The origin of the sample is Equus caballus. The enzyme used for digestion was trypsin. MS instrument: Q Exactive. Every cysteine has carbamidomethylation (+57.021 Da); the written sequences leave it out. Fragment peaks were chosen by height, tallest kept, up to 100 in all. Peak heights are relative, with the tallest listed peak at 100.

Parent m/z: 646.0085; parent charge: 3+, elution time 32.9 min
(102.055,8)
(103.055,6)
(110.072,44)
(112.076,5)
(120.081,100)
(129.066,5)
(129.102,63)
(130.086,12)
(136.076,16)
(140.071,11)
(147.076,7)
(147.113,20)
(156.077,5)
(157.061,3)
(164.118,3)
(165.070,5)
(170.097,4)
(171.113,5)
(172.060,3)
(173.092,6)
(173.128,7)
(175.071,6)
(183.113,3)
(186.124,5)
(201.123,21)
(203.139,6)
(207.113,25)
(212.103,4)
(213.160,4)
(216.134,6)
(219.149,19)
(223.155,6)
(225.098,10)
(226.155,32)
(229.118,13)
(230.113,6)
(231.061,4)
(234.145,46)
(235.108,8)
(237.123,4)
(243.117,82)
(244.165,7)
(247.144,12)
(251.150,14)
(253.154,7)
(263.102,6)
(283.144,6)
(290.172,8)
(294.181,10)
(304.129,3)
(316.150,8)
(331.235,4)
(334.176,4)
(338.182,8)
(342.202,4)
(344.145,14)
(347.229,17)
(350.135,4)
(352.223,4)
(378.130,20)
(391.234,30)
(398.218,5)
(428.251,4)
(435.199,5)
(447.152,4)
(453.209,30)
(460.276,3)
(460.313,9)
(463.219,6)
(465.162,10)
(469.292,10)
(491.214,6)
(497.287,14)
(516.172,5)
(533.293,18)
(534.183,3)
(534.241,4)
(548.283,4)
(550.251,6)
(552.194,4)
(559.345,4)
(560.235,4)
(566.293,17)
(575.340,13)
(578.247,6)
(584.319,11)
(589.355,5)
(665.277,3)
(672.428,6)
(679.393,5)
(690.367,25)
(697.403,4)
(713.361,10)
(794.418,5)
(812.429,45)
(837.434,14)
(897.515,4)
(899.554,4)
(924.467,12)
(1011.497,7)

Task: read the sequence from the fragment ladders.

The neutral mass is 1935.004 Da for the 3+ precursor at m/z 646.0085.

y-ion series, C-terminus onward, starting at 19.018 (water plus a proton):
y1 147.113: +128.095 = K
y2 234.145: +87.032 = S
y3 347.229: +113.084 = L/I
y4 460.313: +113.084 = L/I
y5 575.340: +115.027 = D
y6 690.367: +115.027 = D
y7 837.434: +147.067 = F
y8 924.467: +87.033 = S
y9 1011.497: +87.030 = S
Gap between the last y ion and the whole peptide (MH+): 924.51 = residues not identified by this step

b ladder, read from the N-terminal end, beginning with a proton (1.007):
b2 247.144: +246.137 = a gap (could be F + V, in either order)
b4 497.287: +250.143 = a gap (could be H + L/I, in either order)
b5 584.319: +87.032 = S
b6 697.403: +113.084 = L/I
b7 812.429: +115.026 = D

Across the two ladders, b 812.429 to the complement of y 1011.497: 113.09 = L/I

These singly charged ions give only part of the sequence: {246.137}{250.143}SLDLSSFDDLLSK. Any L could be I.

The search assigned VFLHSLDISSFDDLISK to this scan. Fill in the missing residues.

246.137 = VF (calculated 246.137)
250.143 = LH (calculated 250.143)
Its calculated mass is 1934.999 Da, and the precursor gives 1935.004.

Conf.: almost certain
Ions assigned: immonium F 120.081 | y1-18 129.102 | y2 234.145 | b7 812.429 | immonium H 110.072 | int HSLD 453.209 | y6 690.367 | y1 147.113 | int FDD 378.130 | a2 219.149 | y3 347.229 | int DDL 344.145 | y7 837.434 | b4 497.287 | y5 575.340 | b2 247.144 | y1-17 130.086 | y8 924.467 | b5 584.319 | int SFDD 465.162 | a4 469.292 | y4 460.313 | int SLD 316.150 | int LHS 338.182 | y9 1011.497 | int FDDL 491.214 | y2-18 216.134 | int FLH 398.218 | b6-18 679.393 | b7-18 794.418 | int SFD 350.135 | b6 697.403 | int LDI 342.202